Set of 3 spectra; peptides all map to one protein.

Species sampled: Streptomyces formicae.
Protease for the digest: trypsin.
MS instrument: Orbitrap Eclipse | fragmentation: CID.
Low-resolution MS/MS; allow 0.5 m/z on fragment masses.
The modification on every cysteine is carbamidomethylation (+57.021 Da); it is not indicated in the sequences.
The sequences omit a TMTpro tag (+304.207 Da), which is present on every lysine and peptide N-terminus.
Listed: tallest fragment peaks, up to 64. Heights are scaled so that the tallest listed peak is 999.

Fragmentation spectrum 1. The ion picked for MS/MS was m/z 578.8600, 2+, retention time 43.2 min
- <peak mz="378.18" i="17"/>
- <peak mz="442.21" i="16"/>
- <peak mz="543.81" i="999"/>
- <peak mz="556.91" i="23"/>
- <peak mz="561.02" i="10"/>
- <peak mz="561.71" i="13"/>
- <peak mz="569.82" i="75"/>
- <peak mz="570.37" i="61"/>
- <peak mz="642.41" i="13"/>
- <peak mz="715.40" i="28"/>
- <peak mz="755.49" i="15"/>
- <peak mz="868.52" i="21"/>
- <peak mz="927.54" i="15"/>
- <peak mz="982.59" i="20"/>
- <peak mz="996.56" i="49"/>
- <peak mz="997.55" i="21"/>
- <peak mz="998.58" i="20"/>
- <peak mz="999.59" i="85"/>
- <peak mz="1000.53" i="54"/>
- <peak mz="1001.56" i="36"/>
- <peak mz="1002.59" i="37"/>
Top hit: HTVLINR - very high
Ion assignments:
715.40,y6
642.41,b3
755.49,b4
868.52,b5
982.59,b6
569.82,precursor-H2O++

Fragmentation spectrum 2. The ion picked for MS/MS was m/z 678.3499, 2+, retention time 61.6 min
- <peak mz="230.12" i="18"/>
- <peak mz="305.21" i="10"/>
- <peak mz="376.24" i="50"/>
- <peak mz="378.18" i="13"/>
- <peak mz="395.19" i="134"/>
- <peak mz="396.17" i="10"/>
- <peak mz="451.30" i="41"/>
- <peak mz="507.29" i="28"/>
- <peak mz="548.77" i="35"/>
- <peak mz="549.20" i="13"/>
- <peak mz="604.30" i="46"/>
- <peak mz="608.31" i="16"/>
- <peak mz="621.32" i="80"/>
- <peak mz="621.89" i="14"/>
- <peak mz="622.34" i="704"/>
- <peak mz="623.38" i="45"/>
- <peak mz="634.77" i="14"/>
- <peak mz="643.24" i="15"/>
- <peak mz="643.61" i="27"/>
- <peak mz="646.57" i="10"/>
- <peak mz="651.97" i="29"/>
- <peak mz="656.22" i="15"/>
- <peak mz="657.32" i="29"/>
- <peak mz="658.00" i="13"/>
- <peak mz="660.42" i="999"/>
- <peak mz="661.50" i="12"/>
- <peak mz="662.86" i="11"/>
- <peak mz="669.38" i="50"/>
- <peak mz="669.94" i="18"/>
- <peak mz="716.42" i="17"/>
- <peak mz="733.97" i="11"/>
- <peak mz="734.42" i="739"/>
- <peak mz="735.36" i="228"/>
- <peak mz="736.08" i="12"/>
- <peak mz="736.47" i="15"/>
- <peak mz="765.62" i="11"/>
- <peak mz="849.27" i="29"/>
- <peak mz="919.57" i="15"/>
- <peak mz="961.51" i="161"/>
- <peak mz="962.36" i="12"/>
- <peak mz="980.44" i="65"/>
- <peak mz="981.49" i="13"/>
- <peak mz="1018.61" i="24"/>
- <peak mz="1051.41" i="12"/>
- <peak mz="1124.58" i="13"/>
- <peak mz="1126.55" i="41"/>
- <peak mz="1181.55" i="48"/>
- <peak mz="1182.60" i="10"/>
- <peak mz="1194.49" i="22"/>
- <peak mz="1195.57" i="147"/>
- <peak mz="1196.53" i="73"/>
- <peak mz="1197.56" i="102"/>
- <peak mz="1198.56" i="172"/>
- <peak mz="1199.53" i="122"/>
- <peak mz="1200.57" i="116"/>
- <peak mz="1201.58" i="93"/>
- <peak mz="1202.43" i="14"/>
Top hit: AMDLPEGYR - very high
Ion assignments:
395.19,y3
621.32,y5
734.42,y6
849.27,y7
980.44,y8
376.24,b1
507.29,b2
622.34,b3
961.51,b6
1018.61,b7
1181.55,b8
669.38,precursor-H2O++
396.17,y3 13C
623.38,b3 13C
981.49,y8 13C
1182.60,b8 13C

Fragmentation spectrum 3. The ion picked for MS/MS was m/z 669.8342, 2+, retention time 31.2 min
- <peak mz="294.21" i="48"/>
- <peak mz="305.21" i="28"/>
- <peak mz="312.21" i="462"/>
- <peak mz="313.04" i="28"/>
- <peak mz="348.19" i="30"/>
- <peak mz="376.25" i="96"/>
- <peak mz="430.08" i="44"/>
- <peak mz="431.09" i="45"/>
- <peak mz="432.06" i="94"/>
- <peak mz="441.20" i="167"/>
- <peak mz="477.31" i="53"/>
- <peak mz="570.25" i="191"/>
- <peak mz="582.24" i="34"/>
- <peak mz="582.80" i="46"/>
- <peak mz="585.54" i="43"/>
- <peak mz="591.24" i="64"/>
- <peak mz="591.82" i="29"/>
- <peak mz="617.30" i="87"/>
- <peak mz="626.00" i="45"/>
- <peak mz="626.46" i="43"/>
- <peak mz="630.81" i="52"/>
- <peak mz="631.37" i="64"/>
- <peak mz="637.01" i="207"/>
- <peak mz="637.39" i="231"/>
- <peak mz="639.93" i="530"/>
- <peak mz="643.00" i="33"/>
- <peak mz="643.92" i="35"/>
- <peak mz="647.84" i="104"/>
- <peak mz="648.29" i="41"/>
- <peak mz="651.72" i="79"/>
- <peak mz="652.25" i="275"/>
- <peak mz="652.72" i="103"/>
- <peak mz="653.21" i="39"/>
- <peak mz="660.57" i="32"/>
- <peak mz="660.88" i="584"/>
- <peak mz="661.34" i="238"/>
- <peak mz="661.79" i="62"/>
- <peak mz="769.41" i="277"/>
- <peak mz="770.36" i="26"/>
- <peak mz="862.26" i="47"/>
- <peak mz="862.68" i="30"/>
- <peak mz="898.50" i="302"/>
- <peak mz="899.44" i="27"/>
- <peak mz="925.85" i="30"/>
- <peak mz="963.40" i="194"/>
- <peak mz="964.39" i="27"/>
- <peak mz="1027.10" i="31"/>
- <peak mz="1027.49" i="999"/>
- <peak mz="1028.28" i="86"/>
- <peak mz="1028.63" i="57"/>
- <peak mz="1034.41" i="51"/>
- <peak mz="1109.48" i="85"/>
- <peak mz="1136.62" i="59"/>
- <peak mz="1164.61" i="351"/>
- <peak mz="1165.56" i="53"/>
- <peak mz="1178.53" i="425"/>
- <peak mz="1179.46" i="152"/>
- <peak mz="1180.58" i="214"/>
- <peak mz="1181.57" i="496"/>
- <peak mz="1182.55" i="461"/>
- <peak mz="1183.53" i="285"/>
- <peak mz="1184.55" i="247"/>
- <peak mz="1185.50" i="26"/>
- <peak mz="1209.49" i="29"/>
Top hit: ATYEEEHR - very high
Ion assignments:
312.21,y2
441.20,y3
570.25,y4
963.40,y7
376.25,b1
477.31,b2
769.41,b4
898.50,b5
1027.49,b6
1164.61,b7
294.21,y2-H2O
348.19,a1
1136.62,a7
660.88,precursor-H2O++
770.36,b4 13C
899.44,b5 13C
964.39,y7 13C
1165.56,b7 13C

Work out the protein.
Putative restriction endonuclease domain-containing protein (KY5_3333c, A0A291Q9G7).

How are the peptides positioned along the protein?
AMDLPEGYR (29-37), HTVLINR (55-61), ATYEEEHR (173-180).

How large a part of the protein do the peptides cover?
Together they cover 24 out of 206 residues (12%).